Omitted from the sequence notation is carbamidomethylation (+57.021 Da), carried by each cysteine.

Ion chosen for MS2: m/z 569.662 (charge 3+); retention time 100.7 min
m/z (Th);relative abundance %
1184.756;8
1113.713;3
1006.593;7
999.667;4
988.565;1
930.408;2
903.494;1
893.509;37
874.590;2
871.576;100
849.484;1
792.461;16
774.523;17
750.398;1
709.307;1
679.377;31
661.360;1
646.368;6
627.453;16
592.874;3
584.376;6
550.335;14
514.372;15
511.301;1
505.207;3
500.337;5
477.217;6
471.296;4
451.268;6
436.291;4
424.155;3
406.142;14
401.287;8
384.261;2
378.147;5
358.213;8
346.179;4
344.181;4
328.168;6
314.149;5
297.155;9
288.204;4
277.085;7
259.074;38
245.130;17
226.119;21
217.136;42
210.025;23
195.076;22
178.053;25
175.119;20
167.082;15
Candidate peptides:
  EM[+15.9949]FVANKPFLLLIR [99%]
Modified residues: oxidation on M2
Molecular formula: C81H131N19O19S
Share of listed intensity explained: 49%
Bonds covered: 12 of 13
Residues the ladder does not order: E1-M2
What each peak is: y1 = 175.119, y2 = 288.204, y3 = 401.287, y4 = 514.372, y5 = 627.453, y6 = 774.523, y7 = 871.576, y7 2+ = 436.291, y8 = 999.667, y8 2+ = 500.337, y9 = 1113.713, y10 = 1184.756, y10 2+ = 592.874, b2 = 277.085, b3 = 424.155, y3-NH3 = 384.261, b2-H2O = 259.074, b3-H2O = 406.142, b4-H2O = 505.207, internal PF = 245.130, internal PFL = 358.213, internal PFLL = 471.296, internal PFLLL = 584.376

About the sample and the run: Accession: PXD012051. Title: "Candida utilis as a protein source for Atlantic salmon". The sample material stems from Salmo salar. Conditions of this sample: material: blood plasma. Protease used: trypsin. What were the spectra measured on? Q Exactive.